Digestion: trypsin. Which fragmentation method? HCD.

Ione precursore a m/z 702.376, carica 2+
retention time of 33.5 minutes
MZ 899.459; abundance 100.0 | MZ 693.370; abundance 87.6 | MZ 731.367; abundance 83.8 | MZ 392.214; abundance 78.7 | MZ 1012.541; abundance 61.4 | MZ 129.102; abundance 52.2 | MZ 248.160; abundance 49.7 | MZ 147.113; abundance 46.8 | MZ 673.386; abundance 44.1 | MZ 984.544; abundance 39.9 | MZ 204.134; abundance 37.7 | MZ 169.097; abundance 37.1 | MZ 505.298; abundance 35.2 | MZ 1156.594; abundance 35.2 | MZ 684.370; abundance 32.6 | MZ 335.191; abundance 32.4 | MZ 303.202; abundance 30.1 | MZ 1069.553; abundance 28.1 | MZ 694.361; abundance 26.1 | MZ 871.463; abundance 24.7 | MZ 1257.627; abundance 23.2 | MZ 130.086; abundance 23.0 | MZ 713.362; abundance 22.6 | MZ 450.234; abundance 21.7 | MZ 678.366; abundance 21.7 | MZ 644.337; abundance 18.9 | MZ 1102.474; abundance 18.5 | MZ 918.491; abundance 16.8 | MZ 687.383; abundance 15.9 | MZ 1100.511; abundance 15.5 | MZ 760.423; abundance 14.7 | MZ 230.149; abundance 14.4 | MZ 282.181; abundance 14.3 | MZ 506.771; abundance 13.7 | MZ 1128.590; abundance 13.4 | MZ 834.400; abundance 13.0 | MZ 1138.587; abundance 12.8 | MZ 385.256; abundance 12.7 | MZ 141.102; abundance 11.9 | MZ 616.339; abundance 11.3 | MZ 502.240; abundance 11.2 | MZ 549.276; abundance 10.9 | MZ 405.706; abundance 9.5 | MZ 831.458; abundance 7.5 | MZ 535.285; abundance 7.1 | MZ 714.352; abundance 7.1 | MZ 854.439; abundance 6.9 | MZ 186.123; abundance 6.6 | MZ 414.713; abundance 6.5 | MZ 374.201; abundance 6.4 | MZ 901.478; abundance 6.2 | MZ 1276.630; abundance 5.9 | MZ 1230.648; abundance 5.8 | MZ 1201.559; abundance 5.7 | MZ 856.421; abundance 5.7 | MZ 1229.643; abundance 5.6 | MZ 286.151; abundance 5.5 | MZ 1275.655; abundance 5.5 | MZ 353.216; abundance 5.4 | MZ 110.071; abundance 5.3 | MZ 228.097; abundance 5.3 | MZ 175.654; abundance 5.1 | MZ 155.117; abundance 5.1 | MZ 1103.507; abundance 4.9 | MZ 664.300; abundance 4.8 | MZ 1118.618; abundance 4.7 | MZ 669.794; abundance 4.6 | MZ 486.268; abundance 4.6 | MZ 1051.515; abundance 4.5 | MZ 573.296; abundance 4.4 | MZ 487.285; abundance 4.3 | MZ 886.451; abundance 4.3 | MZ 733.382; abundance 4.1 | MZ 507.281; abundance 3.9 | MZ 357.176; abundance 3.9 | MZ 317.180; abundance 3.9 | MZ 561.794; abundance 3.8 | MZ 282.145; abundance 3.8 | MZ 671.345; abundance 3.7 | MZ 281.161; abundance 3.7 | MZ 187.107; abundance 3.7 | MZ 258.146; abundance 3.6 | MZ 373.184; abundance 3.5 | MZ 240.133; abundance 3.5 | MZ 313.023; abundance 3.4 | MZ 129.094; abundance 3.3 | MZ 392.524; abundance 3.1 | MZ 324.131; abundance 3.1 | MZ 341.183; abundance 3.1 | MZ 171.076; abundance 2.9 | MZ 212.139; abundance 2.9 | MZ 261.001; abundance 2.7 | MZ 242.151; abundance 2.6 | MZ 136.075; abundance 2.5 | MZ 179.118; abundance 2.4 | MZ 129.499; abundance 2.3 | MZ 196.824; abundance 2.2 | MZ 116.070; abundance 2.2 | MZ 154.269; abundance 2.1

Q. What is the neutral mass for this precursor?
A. Take the m/z, subtract 1.00728, multiply what remains by 2, and you get 1402.737 Da.

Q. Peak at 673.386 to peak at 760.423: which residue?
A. The gap comes to 87.037. The residue that fits is serine (S), residue mass 87.032.

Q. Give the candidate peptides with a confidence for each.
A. (+42.01)-SRSLSASPALGSTK, confident

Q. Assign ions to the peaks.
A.
147.113	y1
248.160	y2
335.191	y3
392.214	y4
505.298	y5
673.386	y7
760.423	y8
831.458	y9
918.491	y10
1118.618	y12
286.151	b2
373.184	b3
486.268	b4
573.296	b5
644.337	b6
731.367	b7
414.713	b8 2+
899.459	b9
450.234	b9 2+
1012.541	b10
506.771	b10 2+
1069.553	b11
535.285	b11 2+
1156.594	b12
1257.627	b13
129.102	y1-H2O
130.086	y1-NH3
230.149	y2-H2O
317.180	y3-H2O
374.201	y4-H2O
487.285	y5-H2O
507.281	y11-H2O 2+
713.362	b7-H2O
405.706	b8-H2O 2+
1138.587	b12-H2O
616.339	a6
871.463	a9
984.544	a10
1229.643	a13
693.370	precursor-H2O 2+
141.102	internal PA-CO
169.097	internal PA
240.133	internal LGS-H2O
242.151	internal ALG
258.146	internal LGS
282.181	internal PAL
1230.648	a13 13C

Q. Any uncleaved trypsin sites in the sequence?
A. Count: 1. Location: after R2.

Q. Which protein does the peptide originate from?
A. NAD kinase (NADK, O95544), residues 44 to 57.

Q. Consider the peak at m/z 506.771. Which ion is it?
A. At m/z 506.771 the ion is b10 2+, which denotes the first 10 residues (SRSLSASPAL), charge 2+.

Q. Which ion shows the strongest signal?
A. The signal at m/z 899.459 corresponds to b9, namely the first 9 residues (SRSLSASPA), charge 1+.